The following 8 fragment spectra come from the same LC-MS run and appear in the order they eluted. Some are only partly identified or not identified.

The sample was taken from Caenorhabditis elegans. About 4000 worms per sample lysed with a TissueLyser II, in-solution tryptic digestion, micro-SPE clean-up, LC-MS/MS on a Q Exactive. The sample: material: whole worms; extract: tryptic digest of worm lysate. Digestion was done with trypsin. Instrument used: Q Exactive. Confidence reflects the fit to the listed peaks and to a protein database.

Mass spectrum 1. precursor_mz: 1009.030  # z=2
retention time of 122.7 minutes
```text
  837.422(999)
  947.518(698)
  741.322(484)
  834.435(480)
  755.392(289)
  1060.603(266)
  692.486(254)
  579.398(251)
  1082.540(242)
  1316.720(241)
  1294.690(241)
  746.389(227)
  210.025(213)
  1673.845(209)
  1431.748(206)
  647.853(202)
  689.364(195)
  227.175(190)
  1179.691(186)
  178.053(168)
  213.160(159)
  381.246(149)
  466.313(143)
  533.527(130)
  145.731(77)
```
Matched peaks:
466.31	b4+
579.40	b5+ +I
692.49	b6+ +L
1294.69	b12+
647.85	b12++
755.39	b14++ +TN
689.36	b13-H2O++
746.39	b14-H2O++
Best candidate: RPLVILC(cam)GGNVDTNYVIN (high)
Elemental formula: C88H145N25O27S
Theoretical neutral mass: 2016.0462 Da
From protein: Serine racemase (serr-1, Q93968)
Stretches of unproven order: R1-V4, C7-D12, T13-N14, Y15-N18
Another precursor seems to contribute: LLATSTDQQLIESSLATAR (2+, m/z 1009.54): b2+ 227.18, y8+ 834.44, y9+ 947.52, y10+ 1060.60, y12+ 1316.72, y13+ 1431.75

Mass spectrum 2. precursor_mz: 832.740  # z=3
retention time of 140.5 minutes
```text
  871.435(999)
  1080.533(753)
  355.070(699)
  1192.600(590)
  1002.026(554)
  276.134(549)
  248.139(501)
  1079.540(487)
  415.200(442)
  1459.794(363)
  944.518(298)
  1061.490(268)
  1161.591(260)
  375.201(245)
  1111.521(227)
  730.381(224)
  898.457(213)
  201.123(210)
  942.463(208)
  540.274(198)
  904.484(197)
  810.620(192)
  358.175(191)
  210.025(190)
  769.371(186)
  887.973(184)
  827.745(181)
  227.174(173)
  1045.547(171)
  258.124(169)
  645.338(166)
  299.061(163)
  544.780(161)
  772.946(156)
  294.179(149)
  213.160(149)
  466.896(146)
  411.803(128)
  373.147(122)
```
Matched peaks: nothing assigned
Best candidate: not identified

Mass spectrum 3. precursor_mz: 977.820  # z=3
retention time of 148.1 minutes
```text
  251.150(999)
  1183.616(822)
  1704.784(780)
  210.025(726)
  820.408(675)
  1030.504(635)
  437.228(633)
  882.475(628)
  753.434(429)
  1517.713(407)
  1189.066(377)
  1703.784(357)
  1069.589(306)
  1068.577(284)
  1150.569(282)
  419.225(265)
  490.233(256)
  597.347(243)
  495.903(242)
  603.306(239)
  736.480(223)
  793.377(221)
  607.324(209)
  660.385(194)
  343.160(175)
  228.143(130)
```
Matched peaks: nothing assigned
Best candidate: unknown

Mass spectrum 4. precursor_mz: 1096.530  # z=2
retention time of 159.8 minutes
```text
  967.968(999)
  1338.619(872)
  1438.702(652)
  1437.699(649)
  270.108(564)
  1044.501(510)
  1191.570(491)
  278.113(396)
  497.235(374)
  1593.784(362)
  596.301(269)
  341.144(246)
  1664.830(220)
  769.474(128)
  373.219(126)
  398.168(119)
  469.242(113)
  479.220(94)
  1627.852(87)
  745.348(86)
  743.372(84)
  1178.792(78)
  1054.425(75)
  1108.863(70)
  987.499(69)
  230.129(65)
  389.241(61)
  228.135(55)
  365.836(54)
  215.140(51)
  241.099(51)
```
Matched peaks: nothing assigned
Best candidate: no reliable match

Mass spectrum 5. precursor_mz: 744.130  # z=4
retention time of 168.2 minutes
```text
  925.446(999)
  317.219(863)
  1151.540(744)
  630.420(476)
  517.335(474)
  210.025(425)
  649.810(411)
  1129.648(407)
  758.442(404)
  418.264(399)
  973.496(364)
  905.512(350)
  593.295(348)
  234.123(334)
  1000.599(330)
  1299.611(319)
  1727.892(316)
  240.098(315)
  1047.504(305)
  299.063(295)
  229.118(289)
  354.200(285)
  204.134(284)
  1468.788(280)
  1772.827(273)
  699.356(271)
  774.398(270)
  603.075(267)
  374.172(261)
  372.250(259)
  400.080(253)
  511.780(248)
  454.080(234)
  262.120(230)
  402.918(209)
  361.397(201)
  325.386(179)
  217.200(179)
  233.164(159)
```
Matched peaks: nothing assigned
Best candidate: none found

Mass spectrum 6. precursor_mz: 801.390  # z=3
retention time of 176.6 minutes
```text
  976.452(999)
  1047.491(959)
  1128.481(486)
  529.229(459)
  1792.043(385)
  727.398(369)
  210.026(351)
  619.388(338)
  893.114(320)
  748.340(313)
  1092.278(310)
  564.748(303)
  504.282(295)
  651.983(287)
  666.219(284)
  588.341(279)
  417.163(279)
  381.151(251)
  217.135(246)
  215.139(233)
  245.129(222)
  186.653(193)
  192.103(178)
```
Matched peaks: nothing assigned
Best candidate: unidentified

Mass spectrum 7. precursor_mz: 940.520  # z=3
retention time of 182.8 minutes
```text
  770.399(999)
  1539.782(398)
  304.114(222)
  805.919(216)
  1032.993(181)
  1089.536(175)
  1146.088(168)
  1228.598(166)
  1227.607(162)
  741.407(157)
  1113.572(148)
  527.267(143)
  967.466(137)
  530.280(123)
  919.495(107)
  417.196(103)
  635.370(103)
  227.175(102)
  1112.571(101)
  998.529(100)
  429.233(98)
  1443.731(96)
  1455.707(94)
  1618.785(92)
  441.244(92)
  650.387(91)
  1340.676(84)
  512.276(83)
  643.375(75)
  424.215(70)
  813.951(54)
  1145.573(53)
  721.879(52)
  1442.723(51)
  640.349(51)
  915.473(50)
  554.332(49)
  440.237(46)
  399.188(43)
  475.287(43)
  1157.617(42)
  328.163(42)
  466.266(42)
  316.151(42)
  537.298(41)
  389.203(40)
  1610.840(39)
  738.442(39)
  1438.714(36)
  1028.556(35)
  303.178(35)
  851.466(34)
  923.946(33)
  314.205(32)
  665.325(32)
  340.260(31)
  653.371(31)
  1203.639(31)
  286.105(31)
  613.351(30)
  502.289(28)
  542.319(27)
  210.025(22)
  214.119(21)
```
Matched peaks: nothing assigned
Best candidate: unknown
Several fragments fit a peptide of similar m/z: TSDLLLLMSNLYDIDNGSLTLSHQR (3+, m/z 940.48): y2+ 303.18, b3+ 304.11, b4+ 417.20, y3+ 440.24, y4+ 527.27, b5+ 530.28, y5+ 640.35, y11+ 1227.61, y14+ 1618.79

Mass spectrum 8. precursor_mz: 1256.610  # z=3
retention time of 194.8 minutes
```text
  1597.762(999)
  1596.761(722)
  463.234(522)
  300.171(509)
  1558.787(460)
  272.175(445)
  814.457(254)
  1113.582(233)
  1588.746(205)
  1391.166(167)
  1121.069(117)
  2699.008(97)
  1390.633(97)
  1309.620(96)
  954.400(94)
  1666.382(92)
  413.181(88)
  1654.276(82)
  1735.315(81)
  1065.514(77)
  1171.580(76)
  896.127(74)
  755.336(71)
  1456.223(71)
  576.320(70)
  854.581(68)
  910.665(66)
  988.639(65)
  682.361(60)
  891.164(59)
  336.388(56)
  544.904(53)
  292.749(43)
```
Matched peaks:
814.46	y8+
1113.58	y11+ +PAM
1558.79	y15+
1596.76	y28++
300.17	b2+ +WI
463.23	b3+ +Y
576.32	b4+ +L
272.18	a2+
413.18	internal PWE
Best candidate: WIYLPWEYFETPENNVKPFNSPAMPGGLLAMR (low)